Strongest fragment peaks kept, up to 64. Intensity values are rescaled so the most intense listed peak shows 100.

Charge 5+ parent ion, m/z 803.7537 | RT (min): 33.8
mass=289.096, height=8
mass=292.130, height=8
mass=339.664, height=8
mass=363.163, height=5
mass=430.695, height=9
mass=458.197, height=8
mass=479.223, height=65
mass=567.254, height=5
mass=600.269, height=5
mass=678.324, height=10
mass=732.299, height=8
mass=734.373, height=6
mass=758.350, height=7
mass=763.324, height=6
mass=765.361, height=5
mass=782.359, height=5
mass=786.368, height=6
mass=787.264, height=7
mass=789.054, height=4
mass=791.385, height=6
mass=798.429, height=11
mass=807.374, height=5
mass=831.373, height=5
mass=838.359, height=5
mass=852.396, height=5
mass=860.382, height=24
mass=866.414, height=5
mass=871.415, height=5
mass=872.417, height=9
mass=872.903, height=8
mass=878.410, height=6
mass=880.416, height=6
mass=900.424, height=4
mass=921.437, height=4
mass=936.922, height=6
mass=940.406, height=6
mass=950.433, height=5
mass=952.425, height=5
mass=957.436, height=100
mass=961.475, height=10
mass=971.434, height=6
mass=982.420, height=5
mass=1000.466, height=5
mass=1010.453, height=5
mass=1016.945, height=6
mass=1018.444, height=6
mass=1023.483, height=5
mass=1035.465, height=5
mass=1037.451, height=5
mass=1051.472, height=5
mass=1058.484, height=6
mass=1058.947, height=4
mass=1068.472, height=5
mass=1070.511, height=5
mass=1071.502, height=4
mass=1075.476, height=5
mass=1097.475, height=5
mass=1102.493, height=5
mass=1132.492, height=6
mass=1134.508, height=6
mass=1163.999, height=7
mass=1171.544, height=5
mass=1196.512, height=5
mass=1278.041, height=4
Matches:
#1 GSFAC[Carbamidomethyl]QC[Carbamidomethyl]PPGYQKRGEQC[Carbamidomethyl]VDIDEC[Carbamidomethyl]TIPPYC[Carbamidomethyl]HQR selected as M+1 70%
#2 GSFAC[Carbamidomethyl]Q[Deamidated]C[Carbamidomethyl]PPGYQKRGEQC[Carbamidomethyl]VDIDEC[Carbamidomethyl]TIPPYC[Carbamidomethyl]HQR 5%
#3 GSFAC[Carbamidomethyl]QC[Carbamidomethyl]PPGYQKRGEQ[Deamidated]C[Carbamidomethyl]VDIDEC[Carbamidomethyl]TIPPYC[Carbamidomethyl]HQR 5%
#4 GSFAC[Carbamidomethyl]QC[Carbamidomethyl]PPGYQ[Deamidated]KRGEQC[Carbamidomethyl]VDIDEC[Carbamidomethyl]TIPPYC[Carbamidomethyl]HQR 5%
Observed mass: 4013.732 Da (M+1 peak)
Fragment annotation under the best match: 600.269 = y4 | 763.324 = y5 | 860.382 = y6 | 430.695 = y6²⁺ | 957.436 = y7 | 479.223 = y7²⁺ | 1070.511 = y8 | 1171.544 = y9 | 1068.472 = y26³⁺ | 292.130 = b3 | 363.163 = b4 | 940.406 = y7-NH3 | 1097.475 = b19-NH3²⁺ | 289.096 = int C[Carbamidomethyl]Q

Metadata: Organism(s): Homo sapiens. Experimental condition: strain: primary adipose-derived stem cells; medium: StemPro E8 serum- and albumin-free medium; time: 24 h preconditioning; method: nanoUPLC C18 reversed phase, Q Exactive Plus, positive mode, label-free. Digestion of the proteins employed trypsin. Fragmentation | HCD.